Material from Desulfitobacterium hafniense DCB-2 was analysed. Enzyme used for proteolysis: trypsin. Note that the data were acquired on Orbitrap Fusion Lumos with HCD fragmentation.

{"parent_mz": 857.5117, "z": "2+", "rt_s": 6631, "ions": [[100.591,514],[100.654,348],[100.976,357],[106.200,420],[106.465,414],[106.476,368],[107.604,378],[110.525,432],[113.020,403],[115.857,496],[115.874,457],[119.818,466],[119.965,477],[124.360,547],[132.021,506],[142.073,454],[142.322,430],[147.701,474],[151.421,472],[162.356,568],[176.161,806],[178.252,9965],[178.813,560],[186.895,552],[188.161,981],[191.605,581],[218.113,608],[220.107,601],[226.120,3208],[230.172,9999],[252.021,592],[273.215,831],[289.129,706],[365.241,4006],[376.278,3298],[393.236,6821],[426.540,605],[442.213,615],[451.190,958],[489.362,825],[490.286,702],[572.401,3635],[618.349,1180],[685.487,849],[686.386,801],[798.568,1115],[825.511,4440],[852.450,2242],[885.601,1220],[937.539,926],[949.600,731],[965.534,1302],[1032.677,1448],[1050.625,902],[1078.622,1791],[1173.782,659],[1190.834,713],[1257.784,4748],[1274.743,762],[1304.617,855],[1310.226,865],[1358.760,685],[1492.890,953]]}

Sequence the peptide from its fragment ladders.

The precursor, m/z 857.5117 with charge state 2+, has neutral mass 1713.009 Da.

Start at 19.018 (water plus a proton) and follow the y series from the C-terminus:
y1 376.278: +357.260 = K(+229.16)
y2 489.362: +113.084 = L/I
y ion 949.600: +460.238 = a stretch of undetermined residues
From: last y ion; to: whole peptide (MH+); difference: 764.42 = a stretch of undetermined residues

Reading the b ions from the N-terminus, with a proton (1.007) as the start:
b1 393.236: +392.229 = Y with the terminal +229.16
b2 490.286: +97.050 = P
b3 618.349: +128.063 = Q
b5 852.450: +234.101 = a gap consistent with A + Y, or F + S, or H + P
b6 965.534: +113.084 = L/I
b7 1078.622: +113.088 = L/I
Subtract the last b ion from the whole peptide (MH+, less water): 617.38 = a stretch of undetermined residues

Joining the ladders at b 618.349 and y 949.600: 147.07 = F
Joining the ladders at b 852.450 and y 949.600: 87.03 = S
Joining the ladders at b 1078.622 and y 489.362: 147.04 = M(+15.99)

The matched sequence, [TMT6plex]-YPQFSLIM[Oxidation]IK[TMT6plex], has a theoretical mass of 1712.994 Da. The masses do not tell L from I, so that choice is not read from the ladders.

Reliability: 99%
Annotation: 376.28 y_1, 489.36 y_2, 949.60 y_6, 393.24 b_1, 490.29 b_2, 618.35 b_3, 852.45 b_5, 965.53 b_6, 1078.62 b_7, 572.40 y_3-CH4SO, 685.49 y_4-CH4SO, 798.57 y_5-CH4SO, 885.60 y_6-CH4SO, 1032.68 y_7-CH4SO, 1257.78 y_9-CH4SO, 1274.74 b_9-CH4SO, 365.24 a_1, 937.54 a_6, 1050.63 a_7, 825.51 precursor-CH4SO(2+), 686.39 PQFSLI internal, 230.17 intact tag